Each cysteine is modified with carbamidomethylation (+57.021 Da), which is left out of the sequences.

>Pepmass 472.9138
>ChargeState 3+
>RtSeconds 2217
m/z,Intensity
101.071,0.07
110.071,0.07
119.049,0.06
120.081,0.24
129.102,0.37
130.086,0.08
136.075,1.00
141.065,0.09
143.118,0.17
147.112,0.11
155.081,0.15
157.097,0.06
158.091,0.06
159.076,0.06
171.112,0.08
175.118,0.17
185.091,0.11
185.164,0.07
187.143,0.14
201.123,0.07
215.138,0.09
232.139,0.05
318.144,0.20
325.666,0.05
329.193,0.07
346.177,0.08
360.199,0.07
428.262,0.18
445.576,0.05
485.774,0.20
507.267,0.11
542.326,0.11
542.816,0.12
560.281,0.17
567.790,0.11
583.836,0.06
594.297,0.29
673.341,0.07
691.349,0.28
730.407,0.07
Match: ADM(+15.99)LDSALVRPGR [0.99]
Modifications: oxidation on M3 | From protein: AAA+ ATPase domain-containing protein (PANT1444_LOCUS16440, A0A7S0HTR0) | Species: Phaeocystis antarctica | Observed mass: 1415.720 Da
Annotated peaks: y1-NH3 (158.091), a2 (159.076), y1 (175.118), y2 (232.139), y3 (329.193), y8^2 (428.262), y9^2 (485.774), y12^2 (673.341)
Probable co-eluting peptide: GGKPGYYPSFQGR [z=3] - y3 (360.199), y4 (507.267), b6 (560.281), y5 (594.297), y6 (691.349)

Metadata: Source organism: Phaeocystis antarctica. The digesting enzyme was trypsin. What were the spectra measured on? Q Exactive.